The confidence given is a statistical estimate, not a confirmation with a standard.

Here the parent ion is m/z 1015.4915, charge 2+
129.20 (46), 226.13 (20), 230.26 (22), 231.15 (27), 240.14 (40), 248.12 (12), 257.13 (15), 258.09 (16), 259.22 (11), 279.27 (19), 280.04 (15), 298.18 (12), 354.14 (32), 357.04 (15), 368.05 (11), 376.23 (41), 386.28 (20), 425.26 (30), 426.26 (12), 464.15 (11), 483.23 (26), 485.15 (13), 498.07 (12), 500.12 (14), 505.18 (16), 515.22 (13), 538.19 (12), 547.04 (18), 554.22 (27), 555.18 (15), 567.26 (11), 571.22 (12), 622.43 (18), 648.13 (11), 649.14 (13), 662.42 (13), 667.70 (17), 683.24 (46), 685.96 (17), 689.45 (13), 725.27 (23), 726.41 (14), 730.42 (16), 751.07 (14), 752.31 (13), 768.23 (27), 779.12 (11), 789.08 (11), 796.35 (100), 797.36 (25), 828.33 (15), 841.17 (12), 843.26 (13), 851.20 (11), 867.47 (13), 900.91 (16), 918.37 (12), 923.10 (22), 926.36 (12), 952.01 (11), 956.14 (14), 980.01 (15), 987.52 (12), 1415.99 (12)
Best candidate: APQQEELPLSSDMVEKQT (confident)
Elemental formula: C85H140N22O33S | Calculated monoisotopic mass: 2028.9674 Da | Precursor mass error: +0.5 ppm | Matched intensity: 27% | Bonds covered: 9 of 17 | Precursor neutral mass: 2028.968 Da | Order taken from the database: P2-Q3, P8-V14, Q17-T18
Marked peaks:
248.12	y2
376.23	y3
425.26	b4
505.18	y4
554.22	b5
683.24	b6
796.35	b7
797.36	b7+i
867.47	y15^2
980.01	y17^2

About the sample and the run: Proteolytic enzyme: trypsin. Fragment ions were generated by HCD. The fragment scans are low resolution (about ±0.5 m/z).